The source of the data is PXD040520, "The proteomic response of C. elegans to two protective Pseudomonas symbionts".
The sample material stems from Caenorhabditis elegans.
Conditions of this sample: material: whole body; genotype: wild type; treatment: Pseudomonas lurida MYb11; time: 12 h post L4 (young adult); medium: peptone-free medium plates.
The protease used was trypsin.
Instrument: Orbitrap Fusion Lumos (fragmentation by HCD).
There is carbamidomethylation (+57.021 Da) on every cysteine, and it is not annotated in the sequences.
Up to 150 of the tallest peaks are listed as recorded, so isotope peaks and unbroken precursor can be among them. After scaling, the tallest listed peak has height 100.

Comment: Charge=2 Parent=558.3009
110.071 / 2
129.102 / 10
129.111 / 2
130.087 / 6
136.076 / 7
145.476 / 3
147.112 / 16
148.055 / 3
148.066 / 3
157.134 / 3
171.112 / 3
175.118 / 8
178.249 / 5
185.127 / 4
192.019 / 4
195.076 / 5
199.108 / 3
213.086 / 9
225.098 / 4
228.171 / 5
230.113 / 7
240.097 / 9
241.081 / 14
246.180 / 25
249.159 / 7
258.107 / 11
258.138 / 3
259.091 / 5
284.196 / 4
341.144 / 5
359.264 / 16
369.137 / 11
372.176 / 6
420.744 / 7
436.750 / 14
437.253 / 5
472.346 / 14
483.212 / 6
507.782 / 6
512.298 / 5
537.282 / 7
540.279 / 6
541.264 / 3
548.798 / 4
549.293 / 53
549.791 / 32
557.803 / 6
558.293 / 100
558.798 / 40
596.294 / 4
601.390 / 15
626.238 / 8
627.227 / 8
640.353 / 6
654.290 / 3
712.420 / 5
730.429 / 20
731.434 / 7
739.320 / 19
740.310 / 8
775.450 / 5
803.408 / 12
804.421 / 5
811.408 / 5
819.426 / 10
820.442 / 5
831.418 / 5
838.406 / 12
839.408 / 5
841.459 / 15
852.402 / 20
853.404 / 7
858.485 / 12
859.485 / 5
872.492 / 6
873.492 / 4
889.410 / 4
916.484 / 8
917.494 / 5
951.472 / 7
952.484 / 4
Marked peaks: y1 +K 147.112, y2 +V 246.180, y3 +I 359.264, y4 +L 472.346, y5 +E 601.390, y6 +E 730.429, y7 +Q 858.485, b2 +QE 258.107, y1-H2O 129.102, y1-NH3 130.087, y2-H2O 228.171, y6-H2O 712.420, y7-NH3 841.459, y7-H2O^2 420.744, b2-H2O 240.097, b2-NH3 241.081, b3-NH3 369.137, b5-H2O 626.238, b5-NH3 627.227, b6-H2O 739.320, b6-NH3 740.310, b7-H2O 852.402, b8-H2O 951.472, a2 230.113, p-H2O^2 549.293, internal EE 259.091, internal EEL 372.176, p-H2O^2+i 549.791, y6+i 731.434, b7-H2O+i 853.404, y7+i 859.485, b8-H2O+i 952.484
Candidate sequences:
#1 QEQEELIVK, high, 99%
Modifications: none
Chemical formula: C48H82N12O18
Theoretical neutral mass: 1114.5870 Da
Precursor error: +0.2 ppm
Matched intensity: 51%
Measured neutral mass: 1114.587 Da